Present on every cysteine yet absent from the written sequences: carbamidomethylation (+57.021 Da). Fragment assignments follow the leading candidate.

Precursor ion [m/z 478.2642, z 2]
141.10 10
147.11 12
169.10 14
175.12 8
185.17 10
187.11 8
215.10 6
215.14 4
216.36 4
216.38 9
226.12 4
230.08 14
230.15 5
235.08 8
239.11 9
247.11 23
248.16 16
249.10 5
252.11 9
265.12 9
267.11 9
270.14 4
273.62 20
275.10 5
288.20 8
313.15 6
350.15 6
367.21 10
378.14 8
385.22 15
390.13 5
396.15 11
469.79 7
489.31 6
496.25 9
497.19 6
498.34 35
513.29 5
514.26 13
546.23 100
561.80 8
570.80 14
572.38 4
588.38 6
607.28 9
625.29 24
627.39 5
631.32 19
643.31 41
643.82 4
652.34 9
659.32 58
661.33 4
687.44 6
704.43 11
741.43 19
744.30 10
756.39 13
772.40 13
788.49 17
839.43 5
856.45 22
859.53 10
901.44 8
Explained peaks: y(1) +R (175.12), y(2) +I (288.20), y(4) +PI (498.34), y(6) +NE (741.43), y(7) +D (856.45), b(2) +VD (215.10), y(7)-NH3 (839.43), a(2) (187.11)
Interpretation: VDNEPIIR 90%
Formula: C41H70N12O14
Calculated mass: 954.5134 Da
Mass error: +0.4 ppm
Intensity explained: 13%
Protein match: Ras GTPase-activating protein 4B (RASA4B, A0A3Q1MDD9)
Taxon: Bos taurus
Order taken from the database: N3-E4, P5-I6

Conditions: Taxonomy: Bos taurus. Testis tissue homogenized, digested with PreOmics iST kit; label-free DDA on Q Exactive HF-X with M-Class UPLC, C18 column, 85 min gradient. Protease: trypsin. How were the ions fragmented? By HCD.